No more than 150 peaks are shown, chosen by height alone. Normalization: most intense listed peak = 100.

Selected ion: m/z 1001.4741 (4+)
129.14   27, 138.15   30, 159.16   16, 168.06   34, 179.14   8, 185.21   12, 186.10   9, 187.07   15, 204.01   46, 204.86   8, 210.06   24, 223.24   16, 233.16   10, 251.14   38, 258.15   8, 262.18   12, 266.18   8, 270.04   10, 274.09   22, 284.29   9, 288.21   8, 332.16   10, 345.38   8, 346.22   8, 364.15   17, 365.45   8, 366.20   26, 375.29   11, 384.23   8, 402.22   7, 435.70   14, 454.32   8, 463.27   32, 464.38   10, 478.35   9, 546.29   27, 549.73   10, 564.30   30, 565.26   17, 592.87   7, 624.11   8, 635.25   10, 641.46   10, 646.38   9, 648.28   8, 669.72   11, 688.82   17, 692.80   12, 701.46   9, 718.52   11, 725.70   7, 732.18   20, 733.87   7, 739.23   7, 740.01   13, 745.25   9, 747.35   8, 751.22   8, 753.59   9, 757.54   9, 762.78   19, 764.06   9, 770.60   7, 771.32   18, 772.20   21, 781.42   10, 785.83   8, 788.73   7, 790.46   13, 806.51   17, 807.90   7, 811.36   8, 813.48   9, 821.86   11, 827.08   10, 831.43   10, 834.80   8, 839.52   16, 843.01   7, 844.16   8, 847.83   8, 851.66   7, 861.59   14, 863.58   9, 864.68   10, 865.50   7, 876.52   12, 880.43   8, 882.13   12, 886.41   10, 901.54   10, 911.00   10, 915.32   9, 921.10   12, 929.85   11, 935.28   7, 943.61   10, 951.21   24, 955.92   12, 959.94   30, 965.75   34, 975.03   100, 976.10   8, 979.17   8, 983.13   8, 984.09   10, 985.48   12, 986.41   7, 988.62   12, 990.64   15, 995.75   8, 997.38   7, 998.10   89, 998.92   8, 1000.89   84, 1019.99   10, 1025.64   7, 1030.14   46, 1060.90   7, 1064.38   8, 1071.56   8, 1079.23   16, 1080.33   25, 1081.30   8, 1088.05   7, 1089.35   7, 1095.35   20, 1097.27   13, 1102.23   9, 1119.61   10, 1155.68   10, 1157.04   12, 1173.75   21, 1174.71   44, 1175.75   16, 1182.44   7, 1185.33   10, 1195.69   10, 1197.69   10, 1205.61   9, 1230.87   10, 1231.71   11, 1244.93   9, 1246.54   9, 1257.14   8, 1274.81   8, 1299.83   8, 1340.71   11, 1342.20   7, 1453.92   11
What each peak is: y2 at 204.01, y3 at 364.15, y4 at 463.27, y5 at 564.30, b8 at 998.10, b10++ at 592.87, b17++ at 979.17, b25++ at 1453.92, y1-H2O at 129.14, y5-H2O at 546.29, b2-H2O at 258.15, y4 isotope at 464.38, b8 isotope at 998.92
Candidate sequences:
1) C[Carbamidomethyl]DEC[Carbamidomethyl]GKTFSVSAHLVQHQRIHTGEKPYLC[Carbamidomethyl]TVC[Carbamidomethyl]GK, probability 98%
PTMs: carbamidomethylation on C1, carbamidomethylation on C4, carbamidomethylation on C29 and carbamidomethylation on C32
Monoisotopic mass: 4001.8757 Da
Error: -2.1 ppm
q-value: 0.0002
Protein match: Zinc finger protein 189 (ZNF189, O75820)
Residues: 458-491
Organism: Homo sapiens
Precursor neutral mass: 4001.867 Da
Order not fixed by the main ion series: C1-F8, S9-V10, S11-H17, Q18-K25, P26-C29, G33-K34

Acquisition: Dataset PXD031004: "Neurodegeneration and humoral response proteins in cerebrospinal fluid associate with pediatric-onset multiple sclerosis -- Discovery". The sample under study is from Homo sapiens. Sample details: material: cerebrospinal fluid; time: first demyelinating attack. Cleavage enzyme: trypsin. Instrument for these spectra: Orbitrap Fusion. Fragment m/z values are accurate only to about 0.5.